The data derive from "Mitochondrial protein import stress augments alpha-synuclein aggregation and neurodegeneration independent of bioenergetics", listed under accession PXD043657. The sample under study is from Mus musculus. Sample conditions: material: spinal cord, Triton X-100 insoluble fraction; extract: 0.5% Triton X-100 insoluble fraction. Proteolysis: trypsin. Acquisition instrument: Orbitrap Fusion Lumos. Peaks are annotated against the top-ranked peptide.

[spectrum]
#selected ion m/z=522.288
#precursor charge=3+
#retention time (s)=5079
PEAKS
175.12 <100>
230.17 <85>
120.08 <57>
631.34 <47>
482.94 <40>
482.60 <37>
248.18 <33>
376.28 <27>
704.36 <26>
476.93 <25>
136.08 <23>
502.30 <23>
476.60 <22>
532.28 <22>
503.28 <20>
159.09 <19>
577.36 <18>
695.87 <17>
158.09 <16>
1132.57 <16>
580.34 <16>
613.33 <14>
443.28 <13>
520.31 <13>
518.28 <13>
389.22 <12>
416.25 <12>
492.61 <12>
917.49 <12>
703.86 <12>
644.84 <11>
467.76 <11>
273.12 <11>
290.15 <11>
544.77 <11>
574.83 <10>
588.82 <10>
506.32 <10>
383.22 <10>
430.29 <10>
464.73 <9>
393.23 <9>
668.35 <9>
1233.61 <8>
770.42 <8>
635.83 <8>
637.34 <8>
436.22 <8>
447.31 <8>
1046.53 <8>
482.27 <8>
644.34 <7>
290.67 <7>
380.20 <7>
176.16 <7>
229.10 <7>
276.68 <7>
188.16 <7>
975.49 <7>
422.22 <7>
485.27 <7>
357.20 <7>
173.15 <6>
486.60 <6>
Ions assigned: y1 (175.12), whole tag (230.17), imm F (120.08), b3 (631.34), y4 (502.30), b6++ (532.28), b2 (503.28), imm W (159.09), b9++ (695.87), y1-NH3 (158.09), y9-NH3 (1132.57), b3-H2O (613.33), y3 (389.22), b1 (416.25), b5-NH3 (917.49), b5++ (467.76), y2-NH3 (273.12), y2 (290.15), b7++ (588.82), y6-NH3 (770.42), b6-NH3 (1046.53), b2-H2O (485.27)
First choice: [TMT6plex]-WSQFRELVDR (firm, 99%)
Share of listed intensity explained: 49%
Cleavages seen: 8 of 9
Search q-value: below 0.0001
Organism: Mus musculus
Observed mass: 1563.842 Da
Order taken from the database: F4-R5